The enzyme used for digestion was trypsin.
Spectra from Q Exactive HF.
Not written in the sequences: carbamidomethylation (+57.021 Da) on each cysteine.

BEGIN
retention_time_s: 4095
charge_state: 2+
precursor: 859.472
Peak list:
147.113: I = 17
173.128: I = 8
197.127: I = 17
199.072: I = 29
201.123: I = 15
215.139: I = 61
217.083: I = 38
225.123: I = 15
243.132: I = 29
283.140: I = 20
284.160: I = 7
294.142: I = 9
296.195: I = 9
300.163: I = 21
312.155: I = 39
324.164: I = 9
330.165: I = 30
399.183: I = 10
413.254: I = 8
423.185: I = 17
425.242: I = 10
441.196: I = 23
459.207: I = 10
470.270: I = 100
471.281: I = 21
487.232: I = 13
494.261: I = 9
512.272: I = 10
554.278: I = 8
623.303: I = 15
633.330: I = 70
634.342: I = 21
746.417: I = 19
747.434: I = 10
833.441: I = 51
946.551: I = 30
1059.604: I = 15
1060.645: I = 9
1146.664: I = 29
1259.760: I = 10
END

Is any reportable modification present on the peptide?
Yes, the peptide is modified: oxidation on H14.

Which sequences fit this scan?
#1 ELSELSLLSLYGIH(+15.99)K, fairly high, 85%

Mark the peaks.
147.113 -> y1 | 173.128 -> internal-LS-CO | 199.072 -> internal-SE-H2O | 201.123 -> internal-LS | 215.139 -> a2 | 217.083 -> internal-SE | 225.123 -> b2-H2O | 243.132 -> b2 | 283.140 -> y2-NH3 | 300.163 -> y2 | 312.155 -> b3-H2O | 324.164 -> internal-GIH(+15.99) | 330.165 -> b3 | 413.254 -> y3 | 441.196 -> b4-H2O | 459.207 -> b4 | 470.270 -> y4 | 554.278 -> b5-H2O | 633.330 -> y5 | 746.417 -> y6 | 833.441 -> y7 | 946.551 -> y8 | 1059.604 -> y9 | 1146.664 -> y10 | 1259.760 -> y11

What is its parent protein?
Prostatic acid phosphatase (ACP3, P15309), residues 237 to 251.

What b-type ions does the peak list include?
b2, b3 and b4.